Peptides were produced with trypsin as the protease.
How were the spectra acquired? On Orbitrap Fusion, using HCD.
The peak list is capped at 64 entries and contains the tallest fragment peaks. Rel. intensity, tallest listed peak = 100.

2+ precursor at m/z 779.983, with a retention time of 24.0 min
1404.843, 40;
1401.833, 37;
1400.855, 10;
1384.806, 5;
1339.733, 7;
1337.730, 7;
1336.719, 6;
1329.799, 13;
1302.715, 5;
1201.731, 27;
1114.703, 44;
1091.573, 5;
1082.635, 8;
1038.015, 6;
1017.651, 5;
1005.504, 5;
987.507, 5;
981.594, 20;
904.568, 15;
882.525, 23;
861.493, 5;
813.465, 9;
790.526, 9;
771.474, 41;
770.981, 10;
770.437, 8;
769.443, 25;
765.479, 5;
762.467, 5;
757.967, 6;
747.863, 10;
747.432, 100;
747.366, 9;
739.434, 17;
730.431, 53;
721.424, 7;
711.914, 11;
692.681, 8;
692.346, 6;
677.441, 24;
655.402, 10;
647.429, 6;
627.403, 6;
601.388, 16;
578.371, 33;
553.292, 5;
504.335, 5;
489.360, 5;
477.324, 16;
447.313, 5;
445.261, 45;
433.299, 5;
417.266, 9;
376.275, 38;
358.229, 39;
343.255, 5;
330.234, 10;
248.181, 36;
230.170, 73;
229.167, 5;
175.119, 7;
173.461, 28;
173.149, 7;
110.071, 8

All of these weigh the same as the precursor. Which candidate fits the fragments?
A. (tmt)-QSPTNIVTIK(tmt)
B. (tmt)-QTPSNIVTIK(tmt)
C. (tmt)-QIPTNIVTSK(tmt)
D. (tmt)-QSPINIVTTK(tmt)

D
Matching b and y ions: 7 for A, 4 for B, 3 for C and 16 for D.

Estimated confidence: 99%
Fragment matches:
y(1)	376.275
y(2)	477.324
y(3)	578.371
y(4)	677.441
y(5)	790.526
y(6)	904.568
y(7)	1017.651
y(8)	1114.703
y(9)	1201.731
b(1)	358.229
b(2)	445.261
b(4)	655.402
b(5)	769.443
b(6)	882.525
b(7)	981.594
b(8)	1082.635
a(1)	330.234
a(2)	417.266
a(4)	627.403
p-18^2	770.981
p-17^2	771.474
cleaved tag	230.170